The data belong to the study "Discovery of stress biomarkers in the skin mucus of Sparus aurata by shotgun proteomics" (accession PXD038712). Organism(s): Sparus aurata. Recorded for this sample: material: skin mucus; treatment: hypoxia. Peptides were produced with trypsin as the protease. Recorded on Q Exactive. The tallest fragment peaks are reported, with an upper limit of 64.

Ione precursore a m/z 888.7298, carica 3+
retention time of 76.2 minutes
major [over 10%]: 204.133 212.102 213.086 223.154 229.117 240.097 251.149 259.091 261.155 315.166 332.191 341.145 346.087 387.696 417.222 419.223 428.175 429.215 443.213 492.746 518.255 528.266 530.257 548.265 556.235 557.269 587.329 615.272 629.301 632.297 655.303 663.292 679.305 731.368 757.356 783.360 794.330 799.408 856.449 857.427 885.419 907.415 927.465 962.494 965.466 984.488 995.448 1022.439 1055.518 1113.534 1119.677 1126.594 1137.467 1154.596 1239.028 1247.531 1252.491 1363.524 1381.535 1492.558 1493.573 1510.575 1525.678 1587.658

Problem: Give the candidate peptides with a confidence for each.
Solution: VAPYRPDQQVEEDDDLMDESQGK
Estimated probability: 0.99

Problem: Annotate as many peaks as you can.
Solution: y(7) at 794.330 | y(6) at 663.292 | y(21)²⁺ at 1247.531 | y(11) at 1252.491 | y(13) at 1510.575 | y(5) at 548.265 | y(4) at 419.223 | y(8) at 907.415 | y(12) at 1381.535 | int(PYRPD) at 629.301 | y(10) at 1137.467 | b(9) at 1055.518 | y(2) at 204.133 | y(9) at 1022.439 | int(PYR) at 417.222 | int(PYRPDQ) at 757.356 | b(10) at 1154.596 | b(9)²⁺ at 528.266 | int(VE) at 229.117 | y(21)-NH3²⁺ at 1239.028 | y(12)-H2O at 1363.524 | b(7) at 799.408 | y(13)-H2O 13C at 1493.573 | b(5) at 587.329 | y(3) at 332.191 | int(PD) at 213.086 | b(8) at 927.465 | y(5)-H2O at 530.257 | y(13)-H2O at 1492.558 | int(DDD) at 346.087 | y(3)-NH3 at 315.166 | a(10) at 1126.594 | int(PDQ) at 341.145 | int(EE) at 259.091